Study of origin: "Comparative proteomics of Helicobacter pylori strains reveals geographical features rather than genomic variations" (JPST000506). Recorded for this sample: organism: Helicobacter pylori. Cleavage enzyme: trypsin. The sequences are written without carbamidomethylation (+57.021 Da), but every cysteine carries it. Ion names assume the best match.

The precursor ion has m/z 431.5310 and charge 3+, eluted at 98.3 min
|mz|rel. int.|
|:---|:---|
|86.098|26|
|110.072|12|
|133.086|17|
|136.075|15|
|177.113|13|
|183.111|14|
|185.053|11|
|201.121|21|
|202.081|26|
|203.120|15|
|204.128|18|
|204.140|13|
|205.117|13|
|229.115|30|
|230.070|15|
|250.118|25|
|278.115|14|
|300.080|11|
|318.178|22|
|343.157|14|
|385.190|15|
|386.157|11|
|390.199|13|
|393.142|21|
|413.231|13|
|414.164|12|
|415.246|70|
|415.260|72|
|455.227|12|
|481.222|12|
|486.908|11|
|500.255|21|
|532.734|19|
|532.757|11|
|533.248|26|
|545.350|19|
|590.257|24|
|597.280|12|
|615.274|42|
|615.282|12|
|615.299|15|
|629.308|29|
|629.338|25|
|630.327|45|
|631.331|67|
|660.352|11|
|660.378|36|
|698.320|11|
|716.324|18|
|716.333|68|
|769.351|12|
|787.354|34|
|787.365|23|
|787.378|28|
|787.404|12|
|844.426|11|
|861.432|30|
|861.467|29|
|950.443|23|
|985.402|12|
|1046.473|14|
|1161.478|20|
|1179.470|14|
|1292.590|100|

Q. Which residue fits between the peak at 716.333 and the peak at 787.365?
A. Subtraction gives 71.032, which matches the residue mass of alanine (A) (71.037).

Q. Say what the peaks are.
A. 86.098 is imm L/I | 110.072 is imm H | 136.075 is imm Y | 201.121 is a2 | 229.115 is b2 | 343.157 is b3 | 385.190 is y7-H2O 2+ | 393.142 is internal DNY | 413.231 is y3 | 500.255 is y4 | 532.734 is y9 2+ | 590.257 is y10 2+ | 597.280 is y5-H2O | 615.282 is y5 | 698.320 is y6-H2O | 716.333 is y6 | 769.351 is y7-H2O | 787.365 is y7 | 950.443 is y8 | 1046.473 is y9-H2O | 1161.478 is y10-H2O

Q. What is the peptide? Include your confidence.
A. LDNYATN[+0.9840]SHTR
ID confidence: 0.99

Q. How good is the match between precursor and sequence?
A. The calculated m/z is 431.5337, so the error is -6.3 ppm.

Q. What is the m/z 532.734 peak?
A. m/z 532.734 is identified as y9 2+, representing the last 9 residues (NYATNSHTR), charge 2+.